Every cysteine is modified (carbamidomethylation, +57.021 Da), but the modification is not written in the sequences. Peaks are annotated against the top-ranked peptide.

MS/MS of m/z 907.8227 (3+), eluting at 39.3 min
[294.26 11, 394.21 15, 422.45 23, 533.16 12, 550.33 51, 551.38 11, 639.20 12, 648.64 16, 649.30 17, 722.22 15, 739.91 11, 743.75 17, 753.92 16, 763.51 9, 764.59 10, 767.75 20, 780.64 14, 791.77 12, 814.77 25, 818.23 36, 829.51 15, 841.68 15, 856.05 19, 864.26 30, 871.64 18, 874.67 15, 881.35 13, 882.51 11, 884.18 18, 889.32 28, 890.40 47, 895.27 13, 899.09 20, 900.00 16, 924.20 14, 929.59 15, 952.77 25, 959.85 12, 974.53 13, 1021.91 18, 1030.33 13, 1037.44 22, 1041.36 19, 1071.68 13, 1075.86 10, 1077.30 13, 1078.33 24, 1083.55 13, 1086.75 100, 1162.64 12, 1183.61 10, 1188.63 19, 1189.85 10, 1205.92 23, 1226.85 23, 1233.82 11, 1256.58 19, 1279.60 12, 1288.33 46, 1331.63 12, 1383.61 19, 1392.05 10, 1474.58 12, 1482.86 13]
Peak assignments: y(2) +FK 294.26, y(3) +Q 422.45, y(4) +Q 550.33, y(15)++ 767.75, y(17)++ +LT 874.67, y(19)++ +VG 952.77, y(23)++ 1183.61, b(10) 974.53, b(12) +LT 1188.63, b(16) 1474.58, b(22)++ 1030.33, b(23)++ +I 1086.75, b(26)++ +QQF 1288.33, y(7)-H2O 829.51, b(17)-H2O++ 764.59, y(16)++ or b(8) 818.23, y(21)++ or y(9) 1075.86, y(4) 13C 551.38
Top hit: VNAASEFVVGLTGAASATVEALIQQFK (90%)
Elemental formula: C122H197N31O39
Precursor mass error: +2.9 ppm
Intensity explained: 37%
Cleavages seen: 10 of 26
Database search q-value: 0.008

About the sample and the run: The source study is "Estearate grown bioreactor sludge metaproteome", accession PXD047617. The proteins were cleaved with trypsin. These are CID spectra. MS2 resolution: low (0.5 m/z tolerance).